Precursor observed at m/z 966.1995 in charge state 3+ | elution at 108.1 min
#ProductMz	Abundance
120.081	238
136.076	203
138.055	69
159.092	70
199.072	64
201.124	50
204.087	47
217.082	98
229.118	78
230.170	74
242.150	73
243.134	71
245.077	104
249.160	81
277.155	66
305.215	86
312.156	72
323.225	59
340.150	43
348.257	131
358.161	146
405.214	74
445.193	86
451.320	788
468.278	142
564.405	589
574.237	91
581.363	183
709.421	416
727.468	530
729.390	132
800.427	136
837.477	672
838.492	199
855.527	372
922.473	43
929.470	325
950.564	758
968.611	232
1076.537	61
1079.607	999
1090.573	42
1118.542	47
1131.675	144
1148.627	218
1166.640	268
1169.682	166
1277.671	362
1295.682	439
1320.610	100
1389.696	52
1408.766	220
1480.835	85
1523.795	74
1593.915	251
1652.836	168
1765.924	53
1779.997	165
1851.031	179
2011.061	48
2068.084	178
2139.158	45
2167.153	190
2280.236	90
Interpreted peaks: 451.320 = y1 +K(+304.21) | 564.405 = y2 +I | 727.468 = y3 +Y | 855.527 = y4 +Q | 968.611 = y5 +I | 1131.675 = y6 +Y | 468.278 = b1 +(+304.21)-Y | 581.363 = b2 +L | 709.421 = b3 +Q | 837.477 = b4 +Q | 950.564 = b5 +L | 1079.607 = b6 +E | 1166.640 = b7 +S | 1295.682 = b8 +E | 1408.766 = b9 +I | 1523.795 = b10 +D | 1652.836 = b11 +E | 1765.924 = b12 +L | 1148.627 = b7-H2O | 1277.671 = b8-H2O | 199.072 = internal-ES-H2O | 201.124 = internal-ID-CO | 217.082 = internal-ES | 229.118 = internal-ID | 242.150 = internal-LQ | 243.134 = internal-LE | 245.077 = internal-DE | 249.160 = internal-LY-CO | 277.155 = internal-LY | 340.150 = internal-EID-H2O | 358.161 = internal-EID | 405.214 = internal-YIQ | 445.193 = internal-SEID | 136.076 = Imm-Y | 305.215 = tag ion
Possible sequences:
1) (+304.21)-YLQQLESEIDELYIQYIK(+304.21)	very strong
Modified residues: a TMTpro tag on the N-terminus and a TMTpro tag on K18
Theoretical neutral mass: 2895.5767 Da
Mass error: -0.0 ppm
Matched intensity: 73%
Source protein: Atlastin-1 (Atl1, Q6PST4)
Position in protein: 417-434
Species: Rattus norvegicus
Measured neutral mass: 2895.577 Da

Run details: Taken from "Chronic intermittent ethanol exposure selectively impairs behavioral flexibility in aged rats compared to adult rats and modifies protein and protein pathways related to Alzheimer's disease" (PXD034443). The sample was sourced from Rattus norvegicus. Recorded for this sample: material: hippocampus; time: young adult (8 weeks old at start); tmt mix: ethanol gavage and water gavage rats; fraction: 2. The digest was prepared with trypsin. The measurements were made on Q Exactive HF.